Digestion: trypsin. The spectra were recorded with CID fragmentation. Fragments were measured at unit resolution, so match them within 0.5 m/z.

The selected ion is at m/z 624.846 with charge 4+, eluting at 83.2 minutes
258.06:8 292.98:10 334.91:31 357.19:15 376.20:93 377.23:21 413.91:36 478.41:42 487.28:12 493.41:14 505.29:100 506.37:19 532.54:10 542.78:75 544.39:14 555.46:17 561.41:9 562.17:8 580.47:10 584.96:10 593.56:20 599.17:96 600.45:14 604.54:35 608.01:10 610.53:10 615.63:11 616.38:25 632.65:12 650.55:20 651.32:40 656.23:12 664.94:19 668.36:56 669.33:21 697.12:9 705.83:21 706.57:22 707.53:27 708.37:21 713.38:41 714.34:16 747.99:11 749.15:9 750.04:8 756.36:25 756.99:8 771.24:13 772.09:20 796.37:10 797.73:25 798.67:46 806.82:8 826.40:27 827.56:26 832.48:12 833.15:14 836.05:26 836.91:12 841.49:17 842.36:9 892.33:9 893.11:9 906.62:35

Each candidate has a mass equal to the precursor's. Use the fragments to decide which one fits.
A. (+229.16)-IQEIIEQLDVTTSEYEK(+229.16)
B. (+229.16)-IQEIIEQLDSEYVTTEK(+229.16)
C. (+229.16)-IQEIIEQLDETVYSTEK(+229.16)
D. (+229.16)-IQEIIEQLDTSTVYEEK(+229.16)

Answer A: (+229.16)-IQEIIEQLDVTTSEYEK(+229.16). How many b and y ions does each candidate match? 15 for A, 12 for B, 12 for C and 13 for D.

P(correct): 0.90
Peak labels:
* 505.29 = y2
* 599.17 = b8++
* 376.20 = y1
* 668.36 = y3
* 478.41 = b6++
* 713.38 = b4
* 651.32 = y9++ or y3-NH3
* 413.91 = b5++
* 334.91 = y3++
* 826.40 = b5
* 707.53 = y10++
* 836.05 = y12++
* 756.36 = b11++
* 705.83 = b10++
* 377.23 = y1 13C
* 669.33 = y3 13C
* 593.56 = y8++
* 506.37 = y2 13C
* 714.34 = b4 13C
* 493.41 = y6++
* 487.28 = y2-H2O
* 892.33 = y13++
* 806.82 = b12++